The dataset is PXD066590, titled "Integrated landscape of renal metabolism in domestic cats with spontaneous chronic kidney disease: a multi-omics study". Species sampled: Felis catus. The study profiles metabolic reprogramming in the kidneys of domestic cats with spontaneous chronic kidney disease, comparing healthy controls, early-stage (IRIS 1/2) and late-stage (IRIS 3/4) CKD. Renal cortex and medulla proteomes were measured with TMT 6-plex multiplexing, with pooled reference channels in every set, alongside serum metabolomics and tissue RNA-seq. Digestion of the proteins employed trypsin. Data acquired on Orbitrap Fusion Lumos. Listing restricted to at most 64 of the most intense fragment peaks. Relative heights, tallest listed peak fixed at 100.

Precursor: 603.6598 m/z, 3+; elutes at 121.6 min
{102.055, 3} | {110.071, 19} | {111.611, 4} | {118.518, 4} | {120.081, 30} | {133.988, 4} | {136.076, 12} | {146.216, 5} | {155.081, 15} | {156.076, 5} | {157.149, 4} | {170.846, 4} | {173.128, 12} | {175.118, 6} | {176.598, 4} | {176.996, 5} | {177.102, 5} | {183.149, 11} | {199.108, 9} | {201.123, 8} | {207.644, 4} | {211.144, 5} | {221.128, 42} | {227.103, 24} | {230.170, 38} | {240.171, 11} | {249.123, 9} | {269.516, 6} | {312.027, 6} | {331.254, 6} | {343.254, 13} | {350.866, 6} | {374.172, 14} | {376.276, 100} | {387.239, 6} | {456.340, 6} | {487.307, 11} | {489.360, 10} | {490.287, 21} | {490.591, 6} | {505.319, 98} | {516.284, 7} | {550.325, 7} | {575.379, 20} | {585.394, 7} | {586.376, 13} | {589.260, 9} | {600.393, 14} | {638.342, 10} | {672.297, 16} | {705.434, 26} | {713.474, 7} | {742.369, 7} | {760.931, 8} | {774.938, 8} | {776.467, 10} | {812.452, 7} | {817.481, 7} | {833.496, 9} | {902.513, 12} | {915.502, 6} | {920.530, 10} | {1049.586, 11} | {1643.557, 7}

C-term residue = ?
K, that is, lysine.

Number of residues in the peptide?
15 amino acid residues.

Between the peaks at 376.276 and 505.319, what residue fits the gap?
For a gap of 129.043, the match is glutamate (E), with residue mass 129.043.

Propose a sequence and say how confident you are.
- TFGPIPEFSGATVEK[TMT6plex] (confident)

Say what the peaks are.
102.055 (Imm-E), 120.081 (Imm-F), 155.081 (internal GP), 173.128 (internal TV-CO), 183.149 (internal PI-CO), 199.108 (internal PE-CO), 201.123 (internal TV), 211.144 (internal PI), 221.128 (a2), 227.103 (internal PE), 230.170 (tag ion), 249.123 (b2), 374.172 (internal PEF), 376.276 (y1), 487.307 (y2-H2O), 505.319 (y2), 516.284 (b5), 586.376 (y3-H2O), 589.260 (internal PEFSGA), 638.342 (y10-H2O^2), 705.434 (y4), 742.369 (b7), 776.467 (y5), 833.496 (y6), 902.513 (y7-H2O), 920.530 (y7), 1049.586 (y8-H2O)